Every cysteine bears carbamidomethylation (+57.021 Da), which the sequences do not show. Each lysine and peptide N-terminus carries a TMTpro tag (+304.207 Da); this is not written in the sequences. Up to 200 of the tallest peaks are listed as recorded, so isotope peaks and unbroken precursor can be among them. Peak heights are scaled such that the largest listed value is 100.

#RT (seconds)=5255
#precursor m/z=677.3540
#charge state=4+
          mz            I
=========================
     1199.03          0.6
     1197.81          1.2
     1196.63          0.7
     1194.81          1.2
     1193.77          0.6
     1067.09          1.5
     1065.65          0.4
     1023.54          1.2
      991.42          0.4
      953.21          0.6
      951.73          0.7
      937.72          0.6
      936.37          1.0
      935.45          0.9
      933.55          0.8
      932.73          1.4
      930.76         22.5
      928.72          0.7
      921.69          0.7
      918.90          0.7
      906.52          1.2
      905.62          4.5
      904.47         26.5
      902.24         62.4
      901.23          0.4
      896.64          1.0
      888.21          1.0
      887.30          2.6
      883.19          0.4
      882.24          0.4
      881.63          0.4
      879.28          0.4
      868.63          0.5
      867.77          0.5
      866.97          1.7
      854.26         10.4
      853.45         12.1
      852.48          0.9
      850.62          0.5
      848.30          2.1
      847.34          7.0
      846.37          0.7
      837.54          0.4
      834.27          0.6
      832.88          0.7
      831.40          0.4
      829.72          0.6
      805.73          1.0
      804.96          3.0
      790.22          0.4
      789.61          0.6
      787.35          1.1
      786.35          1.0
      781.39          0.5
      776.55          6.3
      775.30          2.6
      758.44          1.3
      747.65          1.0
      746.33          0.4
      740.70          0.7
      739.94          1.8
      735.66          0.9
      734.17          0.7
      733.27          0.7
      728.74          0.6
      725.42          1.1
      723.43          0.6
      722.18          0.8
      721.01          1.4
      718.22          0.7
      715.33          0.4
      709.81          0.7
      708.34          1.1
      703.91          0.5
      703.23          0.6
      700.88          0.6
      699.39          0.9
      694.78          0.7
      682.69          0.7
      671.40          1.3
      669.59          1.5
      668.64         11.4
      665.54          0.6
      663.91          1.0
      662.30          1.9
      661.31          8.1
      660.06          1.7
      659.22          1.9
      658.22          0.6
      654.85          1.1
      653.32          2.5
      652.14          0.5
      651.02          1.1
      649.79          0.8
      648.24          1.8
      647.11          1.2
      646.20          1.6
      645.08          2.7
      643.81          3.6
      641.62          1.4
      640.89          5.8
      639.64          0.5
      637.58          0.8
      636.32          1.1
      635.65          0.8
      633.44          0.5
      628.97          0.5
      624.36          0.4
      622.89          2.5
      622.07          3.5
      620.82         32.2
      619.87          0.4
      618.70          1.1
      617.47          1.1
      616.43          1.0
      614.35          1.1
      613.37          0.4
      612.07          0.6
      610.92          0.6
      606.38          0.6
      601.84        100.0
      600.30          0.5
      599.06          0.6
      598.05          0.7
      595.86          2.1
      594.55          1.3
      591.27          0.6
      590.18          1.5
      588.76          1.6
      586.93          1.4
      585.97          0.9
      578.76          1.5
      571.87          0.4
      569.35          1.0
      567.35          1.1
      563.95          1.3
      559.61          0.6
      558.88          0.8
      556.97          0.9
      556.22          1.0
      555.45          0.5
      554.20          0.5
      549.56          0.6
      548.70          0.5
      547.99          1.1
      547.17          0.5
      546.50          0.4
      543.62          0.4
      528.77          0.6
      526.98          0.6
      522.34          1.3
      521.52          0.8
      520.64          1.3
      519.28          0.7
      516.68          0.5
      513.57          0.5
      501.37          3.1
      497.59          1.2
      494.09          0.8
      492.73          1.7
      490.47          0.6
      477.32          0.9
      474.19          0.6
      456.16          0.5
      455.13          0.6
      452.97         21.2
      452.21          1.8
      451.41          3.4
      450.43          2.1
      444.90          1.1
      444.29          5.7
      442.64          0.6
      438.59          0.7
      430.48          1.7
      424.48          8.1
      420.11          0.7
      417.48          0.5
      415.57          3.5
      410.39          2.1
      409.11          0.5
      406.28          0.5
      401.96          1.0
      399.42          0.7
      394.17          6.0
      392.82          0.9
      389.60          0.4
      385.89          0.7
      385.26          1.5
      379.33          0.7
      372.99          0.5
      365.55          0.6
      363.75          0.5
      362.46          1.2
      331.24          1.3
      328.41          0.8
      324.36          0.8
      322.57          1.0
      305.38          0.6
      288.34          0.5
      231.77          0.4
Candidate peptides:
1. GQGNWGPPGGEMTFSIPTHK (confidence 99%)
Mods: only the fixed ones
Explained intensity: 59%
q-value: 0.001
Protein: Far upstream element-binding protein 2 (KHSRP, Q92945)
Position in protein: 416-435
Neutral mass: 2705.387 Da
Fragment ions: 424.48: b(5)++, 450.43: y(5)++, 451.41: y(1), 452.97: b(6)++, 601.84: y(14)+++, 620.82: y(15)+++, 661.31: b(4), 662.30: b(4) isotope, 804.96: y(12)++, 847.34: b(5), 848.30: b(5) isotope, 853.45: y(13)++, 887.30: b(6)-NH3, 888.21: b(6)-NH3 isotope, 902.24: y(14)++, 904.47: b(6) or b(15)++, 930.76: y(15)++

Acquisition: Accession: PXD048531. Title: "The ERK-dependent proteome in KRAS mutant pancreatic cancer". The sample originates from Homo sapiens. Urea lysis, reduction/alkylation, LysC/trypsin digestion, TMTpro 16-plex labelling, high-pH RP fractionation (24 proteome fractions; Fe-NTA then TiO2 phosphoenrichment), nanoLC C18 120 min on Orbitrap Fusion Lumos, SPS-MS3 for proteome, HCD MS2 for phosphoproteome. Conditions of this sample: material: cultured cells; health: pancreatic ductal adenocarcinoma (KRAS mutant); extract: total peptides (global proteome); multiplexed conditions: SCH772984 1 uM vs vehicle (DMSO), 1 h and 24 h; fraction: 15. Cleaved with trypsin. Fragmentation: CID; instrument: Orbitrap Fusion Lumos. Fragment tolerance: 0.5 m/z.